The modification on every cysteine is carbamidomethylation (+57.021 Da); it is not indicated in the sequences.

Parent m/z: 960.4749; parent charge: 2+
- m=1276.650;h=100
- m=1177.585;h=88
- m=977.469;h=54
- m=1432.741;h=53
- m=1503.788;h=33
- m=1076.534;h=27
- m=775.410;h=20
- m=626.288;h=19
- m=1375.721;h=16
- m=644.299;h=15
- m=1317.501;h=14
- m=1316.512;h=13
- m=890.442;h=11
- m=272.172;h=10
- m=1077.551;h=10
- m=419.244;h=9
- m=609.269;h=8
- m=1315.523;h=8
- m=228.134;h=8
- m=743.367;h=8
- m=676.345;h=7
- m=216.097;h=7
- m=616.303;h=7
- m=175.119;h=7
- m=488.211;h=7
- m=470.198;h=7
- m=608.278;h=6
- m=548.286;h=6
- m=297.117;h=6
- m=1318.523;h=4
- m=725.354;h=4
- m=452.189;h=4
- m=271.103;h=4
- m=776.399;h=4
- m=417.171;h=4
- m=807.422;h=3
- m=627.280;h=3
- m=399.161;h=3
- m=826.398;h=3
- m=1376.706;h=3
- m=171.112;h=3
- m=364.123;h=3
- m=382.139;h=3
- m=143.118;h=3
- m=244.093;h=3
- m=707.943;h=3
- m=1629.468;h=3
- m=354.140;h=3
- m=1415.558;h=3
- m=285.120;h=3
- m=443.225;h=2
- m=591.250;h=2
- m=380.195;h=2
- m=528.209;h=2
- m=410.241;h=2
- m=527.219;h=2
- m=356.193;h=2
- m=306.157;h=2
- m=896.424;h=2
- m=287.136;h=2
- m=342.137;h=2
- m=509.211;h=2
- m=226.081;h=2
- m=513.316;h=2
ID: GGSSQAGVVTVSDVQELMR
Conf.: confident, 99%
Mods: none
Elemental formula: C78H134N24O30S
Monoisotopic mass: 1918.9418 Da
Precursor mass error: -3.4 ppm
Share of listed intensity explained: 80%
Cleavages seen: 14 of 18
Protein: 26S proteasome non-ATPase regulatory subunit 9 (PSMD9, O00233)
Order not fixed by the main ion series: G1-Q5
Fragment ions: y1+ 175.119, int. SQ 216.097, int. VQ 228.134, b4-H2O+ 271.103, int. SQA 287.136, y2+ 306.157, int. QAGV 356.193, b5-H2O+ 399.161, b5+ 417.171, y3+ 419.244, b6-H2O+ 470.198, b6+ 488.211, b7-H2O+ 527.219, b7-NH3+ 528.209, y4+ 548.286, a8+ 616.303, b8-H2O+ 626.288, b8-NH3+ 627.280, b8+ 644.299, y5+ 676.345, b9-H2O+ 725.354, b9+ 743.367, y6+ 775.410, y15-H2O++ 807.422, b10-H2O+ 826.398, y7+ 890.442, y8+ 977.469, y9+ 1076.534, y10+ 1177.585, y11+ 1276.650, y12+ 1375.721, y13+ 1432.741, y14+ 1503.788

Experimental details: The sample was obtained from Homo sapiens. The fragments were produced by HCD.